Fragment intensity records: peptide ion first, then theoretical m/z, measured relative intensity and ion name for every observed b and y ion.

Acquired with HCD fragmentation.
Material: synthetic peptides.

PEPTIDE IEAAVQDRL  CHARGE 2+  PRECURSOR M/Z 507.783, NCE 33
BEGIN PEAKS
- 132.1019 = 4 y1
- 243.1339 = 40 b2
- 288.2030 = 11 y2
- 314.1711 = 13 b3
- 315.6821 = 2 y5^2
- 385.2082 = 3 b4
- 403.2299 = 5 y3
- 451.2405 = 3 y8^2
- 531.2885 = 23 y4
- 630.3569 = 26 y5
- 701.3940 = 26 y6
- 772.4312 = 100 y7
- 883.4632 = 8 b8
- 901.4738 = 37 y8
END PEAKS

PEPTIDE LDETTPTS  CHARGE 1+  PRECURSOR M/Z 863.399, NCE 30
BEGIN PEAKS
- 207.0975 = 9 y2
- 229.1183 = 16 b2
- 304.1503 = 100 y3
- 358.1609 = 15 b3
- 405.1980 = 14 y4
- 459.2086 = 7 b4
- 560.2562 = 7 b5
END PEAKS

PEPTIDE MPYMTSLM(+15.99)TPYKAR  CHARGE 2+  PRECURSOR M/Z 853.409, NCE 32
BEGIN PEAKS
- 175.1190 = 25 y1
- 229.1005 = 13 b2
- 246.1561 = 14 y2
- 374.2510 = 8 y3
- 392.1638 = 100 b3
- 523.2043 = 17 b4
- 624.2520 = 9 b5
- 634.3671 = 40 y5
- 735.4148 = 16 y6
- 787.8889 = 30 y13^2
- 882.4502 = 17 y7
- 995.5342 = 15 y8
- 1082.5663 = 31 y9
- 1183.6140 = 40 y10
- 1314.6544 = 14 y11
- 1477.7178 = 12 y12
END PEAKS